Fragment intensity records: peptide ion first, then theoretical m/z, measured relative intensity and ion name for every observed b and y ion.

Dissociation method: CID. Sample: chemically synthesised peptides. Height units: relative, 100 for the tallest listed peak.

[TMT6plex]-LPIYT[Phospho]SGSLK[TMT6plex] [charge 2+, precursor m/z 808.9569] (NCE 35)
343.254 91 b1+
376.276 25 y1+
440.307 4 b2+
489.360 14 y2+
553.391 21 b3+
576.392 9 y3+
589.307 37 y8++
633.413 19 y4+
637.833 22 y9++
716.454 74 b4+
720.445 100 y5+
901.459 4 y6+
984.500 2 b6+
1041.522 4 b7+
1064.523 7 y7+
1177.607 65 y8+
1241.638 2 b9+
1274.660 75 y9+

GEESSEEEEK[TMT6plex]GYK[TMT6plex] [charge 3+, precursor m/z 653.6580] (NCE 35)
298.684 2 y3++
316.114 2 b3+
376.276 42 y1+
403.146 7 b4+
477.313 32 y4++
490.178 5 b5+
539.339 28 y2+
541.834 33 y5++
596.361 100 y3+
606.355 34 y6++
619.221 8 b6+
670.877 51 y7++
682.307 77 b10++
710.818 28 b11++
735.398 28 y8++
748.263 8 b7+
778.914 70 y9++
792.349 33 b12++
877.306 8 b8+
886.951 1 y11++
1006.348 8 b9+

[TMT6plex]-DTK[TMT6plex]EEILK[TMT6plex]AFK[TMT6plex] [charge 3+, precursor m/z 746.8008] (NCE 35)
345.197 13 b1+
376.276 63 y1+
446.245 3 b2+
466.776 10 b4++
476.323 23 y4++
523.344 40 y2+
531.298 40 b5++
532.865 20 y5++
587.840 17 b6++
589.407 60 y6++
594.381 53 y3+
644.382 23 b7++
653.929 40 y7++
718.450 23 y8++
803.503 17 b3+
823.011 100 b8++
858.529 63 b9++
897.079 7 y9++
932.545 77 b4+
947.603 60 y10++
951.639 23 y4+
1061.588 30 b5+
1064.723 13 y5+
1174.672 10 b6+
1177.807 7 y6+
1287.756 10 b7+
1306.850 3 y7+

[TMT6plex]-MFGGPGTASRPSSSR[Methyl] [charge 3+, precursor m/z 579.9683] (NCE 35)
189.135 9 y1+
274.145 5 y5++
276.167 2 y2+
352.196 2 y6++
361.211 26 b1+
363.199 4 y3+
395.712 5 y7++
431.230 5 y8++
450.231 7 y4+
481.754 4 y9++
508.279 18 b2+
510.265 5 y10++
547.283 100 y5+
558.791 24 y11++
565.301 72 b3+
587.302 8 y12++
596.311 20 b10++
615.813 21 y13++
622.322 59 b4+
644.837 3 b11++
688.353 9 b12++
689.347 99 y14++
703.385 2 y6+
719.375 5 b5+
731.869 7 b13++
775.385 54 b14++
776.396 24 b6+
790.417 97 y7+
861.454 2 y8+
877.444 11 b7+
948.481 7 b8+
1019.523 1 y10+
1035.513 5 b9+

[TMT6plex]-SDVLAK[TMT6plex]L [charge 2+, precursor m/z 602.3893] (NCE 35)
317.202 10 b1+
386.778 2 y5++
432.229 95 b2+
444.292 5 y6++
489.360 26 y2+
531.298 25 b3+
536.842 100 b6++
560.397 33 y3+
644.382 23 b4+
673.481 34 y4+
715.419 18 b5+
772.549 70 y5+
887.576 14 y6+

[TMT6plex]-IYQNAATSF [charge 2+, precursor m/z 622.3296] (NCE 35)
253.118 43 y2+
343.254 10 b1+
354.166 27 y3+
425.203 13 y4+
496.240 83 y5+
506.318 7 b2+
610.283 10 y6+
634.376 7 b3+
738.342 3 y7+
748.419 10 b4+
819.456 27 b5+
890.493 77 b6+
901.405 7 y8+
991.541 100 b7+
1078.573 7 b8+

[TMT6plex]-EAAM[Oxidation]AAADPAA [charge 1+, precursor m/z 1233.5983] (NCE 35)
430.250 2 b2+
501.287 4 b3+
648.322 1 b4+
719.360 5 b5+
790.397 10 b6+
861.434 12 b7+
976.461 100 b8+
1073.513 2 b9+
1144.551 11 b10+

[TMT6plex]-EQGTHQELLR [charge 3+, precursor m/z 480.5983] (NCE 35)
175.119 17 y1+
265.668 4 y4++
288.203 11 y2+
329.698 4 y5++
359.213 21 b1+
391.703 48 b5++
398.227 60 y6++
401.287 37 y3+
448.751 15 y7++
455.733 41 b6++
487.271 7 b2+
520.254 56 b7++
530.330 67 y4+
541.291 5 y9++
544.293 19 b3+
576.796 49 b8++
633.338 16 b9++
645.341 71 b4+
658.388 100 y5+
782.399 18 b5+
795.447 14 y6+
953.516 2 y8+